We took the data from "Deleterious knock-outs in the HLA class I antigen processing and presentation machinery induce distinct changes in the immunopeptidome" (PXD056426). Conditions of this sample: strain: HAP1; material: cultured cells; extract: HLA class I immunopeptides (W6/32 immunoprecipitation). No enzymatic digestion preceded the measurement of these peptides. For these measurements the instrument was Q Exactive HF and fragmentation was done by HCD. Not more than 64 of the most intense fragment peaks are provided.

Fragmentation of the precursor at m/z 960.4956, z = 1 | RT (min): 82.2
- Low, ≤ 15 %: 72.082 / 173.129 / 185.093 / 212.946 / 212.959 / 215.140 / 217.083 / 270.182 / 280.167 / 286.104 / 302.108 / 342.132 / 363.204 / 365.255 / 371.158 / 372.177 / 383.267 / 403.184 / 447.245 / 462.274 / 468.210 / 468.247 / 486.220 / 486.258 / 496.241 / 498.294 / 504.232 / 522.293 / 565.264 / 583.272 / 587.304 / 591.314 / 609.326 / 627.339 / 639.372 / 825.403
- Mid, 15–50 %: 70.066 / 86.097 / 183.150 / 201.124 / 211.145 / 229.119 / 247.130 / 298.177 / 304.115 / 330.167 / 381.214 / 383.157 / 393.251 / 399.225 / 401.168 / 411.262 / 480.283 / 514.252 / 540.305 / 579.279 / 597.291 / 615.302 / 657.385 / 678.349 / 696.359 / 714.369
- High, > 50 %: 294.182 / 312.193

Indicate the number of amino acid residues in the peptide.
9 residues.

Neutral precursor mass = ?
The value is 959.488 Da, the product of (m/z − 1.00728) and 1.

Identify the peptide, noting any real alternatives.
SESPITVEV
Confidence: 99%

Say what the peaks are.
247.130 y_2, 447.245 y_4, 657.385 y_6, 217.083 b_2, 304.115 b_3, 401.168 b_4, 514.252 b_5, 615.302 b_6, 714.369 b_7, 229.119 y_2-H2O, 639.372 y_6-H2O, 383.157 b_4-H2O, 496.241 b_5-H2O, 597.291 b_6-H2O, 696.359 b_7-H2O, 825.403 b_8-H2O, 486.258 a_5, 587.304 a_6, 280.167 int(SPI-H2O), 294.182 int(PIT-H2O), 298.177 int(SPI), 312.193 int(PIT), 330.167 int(TVE), 399.225 int(SPIT), 411.262 int(PITV), 540.305 int(PITVE), 70.066 immonium P, 72.082 immonium V, 86.097 immonium L/I

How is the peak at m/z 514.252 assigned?
m/z 514.252 = b_5; the first 5 residues (SESPI), charge 1+.